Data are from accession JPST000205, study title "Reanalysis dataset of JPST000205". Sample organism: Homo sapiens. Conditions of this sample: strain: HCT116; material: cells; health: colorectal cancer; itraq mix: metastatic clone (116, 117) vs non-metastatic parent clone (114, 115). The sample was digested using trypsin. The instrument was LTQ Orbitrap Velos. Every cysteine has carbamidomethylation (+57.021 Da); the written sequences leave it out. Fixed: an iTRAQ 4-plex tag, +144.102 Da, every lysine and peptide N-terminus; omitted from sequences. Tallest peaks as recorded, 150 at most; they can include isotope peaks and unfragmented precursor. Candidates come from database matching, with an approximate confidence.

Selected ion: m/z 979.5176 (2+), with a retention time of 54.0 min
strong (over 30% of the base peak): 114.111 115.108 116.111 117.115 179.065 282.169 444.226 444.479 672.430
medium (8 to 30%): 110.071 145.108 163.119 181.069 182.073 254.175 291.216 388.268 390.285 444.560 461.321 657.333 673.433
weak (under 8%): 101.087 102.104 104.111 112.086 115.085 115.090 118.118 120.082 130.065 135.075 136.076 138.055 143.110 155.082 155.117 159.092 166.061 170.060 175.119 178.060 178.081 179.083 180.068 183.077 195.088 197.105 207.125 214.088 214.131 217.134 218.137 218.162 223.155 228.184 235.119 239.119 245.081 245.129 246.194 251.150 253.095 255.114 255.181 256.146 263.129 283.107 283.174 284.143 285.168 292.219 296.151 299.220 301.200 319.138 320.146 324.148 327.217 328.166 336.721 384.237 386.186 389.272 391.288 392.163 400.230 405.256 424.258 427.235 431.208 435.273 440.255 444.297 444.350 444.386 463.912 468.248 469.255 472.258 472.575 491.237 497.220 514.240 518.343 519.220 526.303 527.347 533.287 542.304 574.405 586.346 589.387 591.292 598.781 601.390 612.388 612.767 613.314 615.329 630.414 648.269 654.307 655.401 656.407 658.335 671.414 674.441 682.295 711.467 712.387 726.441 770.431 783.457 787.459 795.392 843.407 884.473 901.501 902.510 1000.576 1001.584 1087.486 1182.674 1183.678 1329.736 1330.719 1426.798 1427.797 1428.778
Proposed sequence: HWPFM(ox)VVNDAGRPK
Confidence in the match: 0.99
Close rivals: none found
PTMs: oxidation on M5
Elemental formula: C84[13C]6H136N24[15N]2O21S
Calculated mass: 1957.0236 Da
Error: -1.5 ppm
Share of listed intensity explained: 57%
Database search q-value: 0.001
Protein match: Heat shock cognate 71 kDa protein (HSPA8, P11142)
Order not shown by the fragments: P3-V6, G11-R12
Ions assigned: {"110.07": "imm(H)", "112.09": "imm(R-17)", "114.11": "tag reporter", "115.11": "tag reporter", "116.11": "tag reporter", "117.12": "tag reporter", "118.12": "tag reporter M+1", "120.08": "imm(F)", "145.11": "tag ion", "159.09": "imm(W)", "254.18": "a1", "255.18": "a1 M+1", "282.17": "b1", "283.17": "b1 M+1", "285.17": "int(AGR)", "291.22": "y1", "292.22": "y1 M+1", "388.27": "y2", "389.27": "y2 M+1", "392.16": "int(PFM(ox))", "431.21": "int(WPF)", "440.26": "a2", "468.25": "b2", "469.26": "b2 M+1", "491.24": "int(PFM(ox)V)", "527.35": "y3-17", "601.39": "y4", "615.33": "y10-17^2", "655.40": "y5-17", "656.41": "y5-17 M+1", "672.43": "y5", "673.43": "y5 M+1", "674.44": "y5 M+2", "770.43": "y6-17", "787.46": "y6", "884.47": "y7-17", "901.50": "y7", "902.51": "y7 M+1", "1000.58": "y8", "1001.58": "y8 M+1", "1182.67": "y10-64", "1183.68": "y10-64 M+1", "1329.74": "y11-64", "1426.80": "y12-64", "1427.80": "y12-64 M+1"}